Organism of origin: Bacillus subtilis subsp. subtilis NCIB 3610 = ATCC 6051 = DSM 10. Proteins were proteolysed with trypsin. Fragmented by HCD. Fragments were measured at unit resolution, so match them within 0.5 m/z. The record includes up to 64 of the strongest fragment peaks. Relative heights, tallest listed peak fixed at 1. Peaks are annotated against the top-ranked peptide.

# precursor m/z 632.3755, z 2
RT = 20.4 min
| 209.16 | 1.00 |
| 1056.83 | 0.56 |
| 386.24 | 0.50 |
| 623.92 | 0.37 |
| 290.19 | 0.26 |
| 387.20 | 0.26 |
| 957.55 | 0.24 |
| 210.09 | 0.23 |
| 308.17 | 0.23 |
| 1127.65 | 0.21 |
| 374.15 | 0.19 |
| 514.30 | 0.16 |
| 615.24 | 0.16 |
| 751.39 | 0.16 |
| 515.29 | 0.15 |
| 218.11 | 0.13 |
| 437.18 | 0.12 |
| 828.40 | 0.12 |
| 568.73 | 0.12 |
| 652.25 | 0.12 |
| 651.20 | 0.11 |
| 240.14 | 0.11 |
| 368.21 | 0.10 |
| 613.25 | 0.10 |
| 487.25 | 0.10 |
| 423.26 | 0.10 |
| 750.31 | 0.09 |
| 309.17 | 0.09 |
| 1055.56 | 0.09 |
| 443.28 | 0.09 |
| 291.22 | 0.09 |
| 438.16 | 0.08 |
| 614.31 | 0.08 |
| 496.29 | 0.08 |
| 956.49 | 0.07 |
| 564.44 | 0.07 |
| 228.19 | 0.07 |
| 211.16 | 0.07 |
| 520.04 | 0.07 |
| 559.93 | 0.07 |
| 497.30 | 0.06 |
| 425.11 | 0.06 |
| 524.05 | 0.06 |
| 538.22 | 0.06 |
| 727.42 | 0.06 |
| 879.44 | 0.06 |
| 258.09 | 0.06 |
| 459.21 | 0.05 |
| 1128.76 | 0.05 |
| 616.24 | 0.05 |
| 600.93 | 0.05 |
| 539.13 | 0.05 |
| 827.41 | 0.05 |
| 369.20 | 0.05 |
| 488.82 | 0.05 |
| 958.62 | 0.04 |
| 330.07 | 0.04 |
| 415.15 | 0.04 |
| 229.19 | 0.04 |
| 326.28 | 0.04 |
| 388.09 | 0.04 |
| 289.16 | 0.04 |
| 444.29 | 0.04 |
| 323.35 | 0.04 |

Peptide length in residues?
12 residues in total.

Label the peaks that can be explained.
218.11 = y2; 289.16 = y3; 386.24 = y4; 514.30 = y5; 613.25 = y6; 827.41 = y8; 956.49 = y9; 1055.56 = y10; 209.16 = b2; 308.17 = b3; 437.18 = b4; 538.22 = b5; 651.20 = b6; 750.31 = b7; 368.21 = y4-H2O; 496.29 = y5-H2O; 290.19 = b3-H2O; 957.55 = b9-H2O

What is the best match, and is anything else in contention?
HAVETIVKPAAK, 99%

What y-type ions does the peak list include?
y2, y3, y4, y5, y6, y8, y9 and y10.